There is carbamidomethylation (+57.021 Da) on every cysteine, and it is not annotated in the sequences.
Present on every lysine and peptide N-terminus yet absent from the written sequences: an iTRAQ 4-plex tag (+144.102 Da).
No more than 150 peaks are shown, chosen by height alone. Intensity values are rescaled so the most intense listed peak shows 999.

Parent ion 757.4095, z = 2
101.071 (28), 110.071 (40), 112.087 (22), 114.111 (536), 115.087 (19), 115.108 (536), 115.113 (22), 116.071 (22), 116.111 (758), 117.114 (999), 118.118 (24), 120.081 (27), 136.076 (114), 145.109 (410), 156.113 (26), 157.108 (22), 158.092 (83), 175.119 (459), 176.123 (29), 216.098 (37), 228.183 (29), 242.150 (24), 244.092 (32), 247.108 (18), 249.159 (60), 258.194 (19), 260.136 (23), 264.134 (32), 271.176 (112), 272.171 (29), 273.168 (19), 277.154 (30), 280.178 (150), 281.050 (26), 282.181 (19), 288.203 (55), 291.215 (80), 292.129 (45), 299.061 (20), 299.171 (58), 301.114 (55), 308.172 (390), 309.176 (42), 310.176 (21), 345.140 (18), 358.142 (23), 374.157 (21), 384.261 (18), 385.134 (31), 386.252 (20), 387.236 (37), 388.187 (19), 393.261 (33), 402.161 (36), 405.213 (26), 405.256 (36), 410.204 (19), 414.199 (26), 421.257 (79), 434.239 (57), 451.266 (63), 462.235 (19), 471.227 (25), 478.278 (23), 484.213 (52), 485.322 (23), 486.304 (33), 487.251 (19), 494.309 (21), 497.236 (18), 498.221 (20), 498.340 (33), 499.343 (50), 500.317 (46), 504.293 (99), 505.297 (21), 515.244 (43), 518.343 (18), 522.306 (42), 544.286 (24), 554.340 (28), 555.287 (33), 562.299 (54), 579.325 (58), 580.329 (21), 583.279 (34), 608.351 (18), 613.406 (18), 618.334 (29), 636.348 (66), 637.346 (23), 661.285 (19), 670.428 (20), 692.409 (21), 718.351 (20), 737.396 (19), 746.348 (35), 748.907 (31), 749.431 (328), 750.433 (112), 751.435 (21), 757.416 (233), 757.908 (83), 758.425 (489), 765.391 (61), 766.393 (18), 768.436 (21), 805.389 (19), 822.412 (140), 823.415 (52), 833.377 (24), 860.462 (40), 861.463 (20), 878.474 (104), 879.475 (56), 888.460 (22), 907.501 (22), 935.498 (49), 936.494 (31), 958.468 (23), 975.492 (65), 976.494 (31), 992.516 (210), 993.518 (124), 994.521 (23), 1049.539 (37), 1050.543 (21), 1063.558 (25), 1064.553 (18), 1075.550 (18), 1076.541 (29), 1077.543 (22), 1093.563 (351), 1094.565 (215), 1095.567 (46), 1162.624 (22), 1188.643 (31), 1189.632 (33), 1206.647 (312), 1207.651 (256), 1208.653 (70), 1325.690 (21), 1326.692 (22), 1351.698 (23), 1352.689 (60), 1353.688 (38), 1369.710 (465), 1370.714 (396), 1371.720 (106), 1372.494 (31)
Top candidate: YLTNEGIQYLR - firm
Modified residues: only the fixed ones
Chemical formula: C66[13C]3H108N17[15N]O20
Mass error: -0.9 ppm
Matched intensity: 74%
Bond coverage: 10 of 10
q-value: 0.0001
Precursor neutral mass: 1512.804 Da
Stretches of unproven order: none
Labelled peaks: 101.071 immonium Q, 112.087 immonium R-17, 114.111 reporter, 115.108 reporter, 115.113 reporter, 116.111 reporter, 117.114 reporter, 118.118 reporter iso1, 136.076 immonium Y, 145.109 cleaved tag, 157.108 y(1)-18, 158.092 y(1)-17, 175.119 y(1), 176.123 y(1) iso1, 216.098 int TN, 242.150 int IQ, 244.092 int NE, 249.159 int YL-28, 264.134 int QY-28, 271.176 y(2)-17, 277.154 int YL, 280.178 a(1), 288.203 y(2), 292.129 int QY, 299.171 int GIQ, 301.114 int NEG, 308.172 b(1), 309.176 b(1) iso1, 310.176 b(1) iso2, 345.140 int TNE, 393.261 a(2), 402.161 int TNEG, 405.213 int IQY, 414.199 int NEGI, 421.257 b(2), 434.239 y(3)-17, 451.266 y(3), 462.235 int GIQY, 494.309 a(3), 504.293 b(3)-18, 505.297 b(3)-18 iso1, 522.306 b(3), 562.299 y(4)-17, 579.325 y(4), 580.329 y(4) iso1, 608.351 a(4), 618.334 b(4)-18, 636.348 b(4), 637.346 b(4) iso1, 692.409 y(5), 737.396 a(5), 749.431 y(6), 750.433 y(6) iso1, 751.435 y(6) iso2, 757.416 precursor^2, 765.391 b(5), 766.393 b(5) iso1, 805.389 b(6)-17, 822.412 b(6), 823.415 b(6) iso1, 860.462 y(7)-18, 861.463 y(7)-18 iso1, 878.474 y(7), 879.475 y(7) iso1, 907.501 a(7), 935.498 b(7), 936.494 b(7) iso1, 975.492 y(8)-17, 976.494 y(8)-17 iso1, 992.516 y(8), 993.518 y(8) iso1, 994.521 y(8) iso2, 1063.558 b(8), 1064.553 b(8) iso1, 1075.550 y(9)-18, 1076.541 y(9)-17, 1077.543 y(9)-17 iso1, 1093.563 y(9), 1094.565 y(9) iso1, 1095.567 y(9) iso2, 1188.643 y(10)-18, 1189.632 y(10)-17, 1206.647 y(10), 1207.651 y(10) iso1, 1208.653 y(10) iso2

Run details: The sample analysed here came from Mus musculus. Recorded for this sample: material: sperm; itraq mix: Cmtm4 knockout and wild type. Proteolysis: trypsin. The instrument in this experiment was Q Exactive.